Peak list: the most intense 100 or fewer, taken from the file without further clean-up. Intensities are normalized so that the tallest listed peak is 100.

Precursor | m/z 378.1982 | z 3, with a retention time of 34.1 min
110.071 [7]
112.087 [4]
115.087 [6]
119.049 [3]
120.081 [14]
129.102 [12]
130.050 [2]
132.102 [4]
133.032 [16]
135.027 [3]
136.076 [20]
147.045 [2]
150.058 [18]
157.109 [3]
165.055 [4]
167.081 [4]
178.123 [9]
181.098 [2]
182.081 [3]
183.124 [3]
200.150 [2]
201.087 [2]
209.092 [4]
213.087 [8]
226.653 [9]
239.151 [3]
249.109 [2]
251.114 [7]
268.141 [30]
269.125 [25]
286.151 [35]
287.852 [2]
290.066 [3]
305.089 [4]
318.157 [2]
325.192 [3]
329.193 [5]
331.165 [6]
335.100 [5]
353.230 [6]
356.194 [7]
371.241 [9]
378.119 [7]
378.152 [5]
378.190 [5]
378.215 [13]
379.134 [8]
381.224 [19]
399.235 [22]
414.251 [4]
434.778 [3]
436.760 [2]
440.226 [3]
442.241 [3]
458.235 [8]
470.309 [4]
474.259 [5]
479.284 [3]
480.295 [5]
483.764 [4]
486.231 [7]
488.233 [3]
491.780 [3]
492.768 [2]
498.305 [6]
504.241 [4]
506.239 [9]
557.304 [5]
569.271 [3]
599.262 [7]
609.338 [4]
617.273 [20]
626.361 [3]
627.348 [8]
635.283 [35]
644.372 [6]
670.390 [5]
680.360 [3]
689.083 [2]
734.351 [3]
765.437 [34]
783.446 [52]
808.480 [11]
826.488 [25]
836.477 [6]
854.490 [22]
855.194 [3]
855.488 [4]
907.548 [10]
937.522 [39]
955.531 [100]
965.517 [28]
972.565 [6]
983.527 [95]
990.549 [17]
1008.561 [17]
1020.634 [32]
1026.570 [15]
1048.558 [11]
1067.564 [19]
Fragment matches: imm R-NH3 = 112.09, y1+ = 150.06, internal-AE = 201.09, b2-H2O+ = 268.14, b2-NH3+ = 269.13, b2+ = 286.15, a3+ = 371.24, b3-H2O+ = 381.22, b3+ = 399.24, a4+ = 470.31, b4-H2O+ = 480.30, internal-ERAE = 486.23, y4-H2O+ = 488.23, b4+ = 498.31, y4+ = 506.24, b5-H2O+ = 609.34, y5-H2O+ = 617.27, b5+ = 627.35, y5+ = 635.28, y6+ = 734.35, b6-H2O+ = 765.44, b6+ = 783.45, a7+ = 826.49, b7-H2O+ = 836.48, b7+ = 854.49, b7+ iso1 = 855.49, a8+ = 955.53, b8-H2O+ = 965.52, b8+ = 983.53
Leading candidate: ERIVERAEM
Certainty: 99%
Chemical formula: C46H81N15O16S
Precursor error: +1.9 ppm
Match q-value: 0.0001
Observed mass: 1131.573 Da

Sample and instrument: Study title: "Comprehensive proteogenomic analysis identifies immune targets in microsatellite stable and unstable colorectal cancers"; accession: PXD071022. The sample was obtained from Homo sapiens. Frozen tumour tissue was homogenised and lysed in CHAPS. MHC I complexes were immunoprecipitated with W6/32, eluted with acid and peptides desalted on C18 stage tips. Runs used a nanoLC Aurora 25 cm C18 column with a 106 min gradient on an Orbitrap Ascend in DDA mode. Conditions of this sample: material: primary tumor tissue (colon); clinical group: colorectal adenocarcinoma; extract: HLA class I peptides (W6/32 immunoprecipitation). Note that the peptides were measured with no protease digestion. The data come from Orbitrap Ascend.